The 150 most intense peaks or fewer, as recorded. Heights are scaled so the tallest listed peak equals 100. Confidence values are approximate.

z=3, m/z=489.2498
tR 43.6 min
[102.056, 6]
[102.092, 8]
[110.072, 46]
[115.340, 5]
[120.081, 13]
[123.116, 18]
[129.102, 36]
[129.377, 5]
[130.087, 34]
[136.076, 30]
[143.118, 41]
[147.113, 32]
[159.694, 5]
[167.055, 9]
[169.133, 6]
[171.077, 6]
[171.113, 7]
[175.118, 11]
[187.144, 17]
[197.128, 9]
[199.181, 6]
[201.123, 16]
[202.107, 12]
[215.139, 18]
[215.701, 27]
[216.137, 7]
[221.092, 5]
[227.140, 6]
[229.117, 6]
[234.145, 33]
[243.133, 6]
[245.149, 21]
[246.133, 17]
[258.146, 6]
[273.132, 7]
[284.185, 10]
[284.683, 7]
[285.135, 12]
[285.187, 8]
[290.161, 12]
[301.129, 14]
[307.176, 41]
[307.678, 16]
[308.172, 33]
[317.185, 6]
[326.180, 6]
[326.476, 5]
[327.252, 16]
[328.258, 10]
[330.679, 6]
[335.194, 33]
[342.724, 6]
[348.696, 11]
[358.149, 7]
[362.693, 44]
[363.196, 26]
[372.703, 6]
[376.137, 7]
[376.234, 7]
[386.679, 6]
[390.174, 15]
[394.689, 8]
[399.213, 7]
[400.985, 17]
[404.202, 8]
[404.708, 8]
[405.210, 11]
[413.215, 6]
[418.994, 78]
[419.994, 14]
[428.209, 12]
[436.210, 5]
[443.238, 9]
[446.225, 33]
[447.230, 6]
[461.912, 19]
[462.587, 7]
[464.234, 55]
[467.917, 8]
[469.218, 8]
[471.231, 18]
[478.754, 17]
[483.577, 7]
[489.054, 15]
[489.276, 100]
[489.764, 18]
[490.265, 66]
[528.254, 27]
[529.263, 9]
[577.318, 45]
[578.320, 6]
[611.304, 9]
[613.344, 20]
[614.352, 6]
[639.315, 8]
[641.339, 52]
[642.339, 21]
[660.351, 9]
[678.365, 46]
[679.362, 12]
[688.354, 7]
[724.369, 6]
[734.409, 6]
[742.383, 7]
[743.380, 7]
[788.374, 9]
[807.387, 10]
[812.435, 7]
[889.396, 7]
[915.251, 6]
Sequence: GIHYGLM[Oxidation]TLETSK, probability 99%
PTMs: oxidation on M7 | Theoretical neutral mass: 1464.7283 Da | Error: -0.5 ppm | Intensity explained: 49% | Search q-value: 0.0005 | Protein match: Protein RED1 (RED1, P14291) | Residues: 26-38 | Observed mass: 1464.728 Da
Matched peaks:
mz,ion
102.06,E immonium
110.07,H immonium
129.10,y1-18
130.09,y1-17
136.08,Y immonium
143.12,a2
147.11,y1
171.11,b2
187.14,internal TL-28
197.13,internal TL-18
215.14,internal TL
216.14,y2-18
221.09,internal YG
234.15,y2
243.13,internal LE
273.13,internal HY-28
290.16,b3-18
301.13,internal HY
308.17,b3
317.19,y3-18
330.68,y6-18^2
335.19,y3
358.15,internal HYG
394.69,b7^2
404.20,y7-18^2
404.71,y7-18^2 M+1
436.21,b8-18^2
443.24,a4
446.23,y4-18
447.23,y4-18 M+1
464.23,y4
467.92,precursor-64^3
471.23,b4
483.58,precursor-17^3
528.25,b5
529.26,b5 M+1
577.32,y5
578.32,y5 M+1
613.34,a6
614.35,a6 M+1
639.32,y11-18^2
641.34,b6
642.34,b6 M+1
660.35,y6-18
678.37,y6
788.37,b7
807.39,y7-18

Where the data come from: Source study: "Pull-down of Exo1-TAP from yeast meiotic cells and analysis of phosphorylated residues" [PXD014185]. Derived from Saccharomyces cerevisiae. Recorded for this sample: strain: VBD2070; material: meiotic cells; genotype: ndt80 deletion, Exo1-TAP, inducible CDC5; treatment: CDC5 induction; time: 8 h 15 min in meiosis (1 h 15 min after CDC5 induction); medium: sporulation medium; extract: Exo1-TAP pull-down, excised gel band. Proteins were proteolysed with trypsin. MS instrument: Q Exactive HF-X | fragmentation: HCD.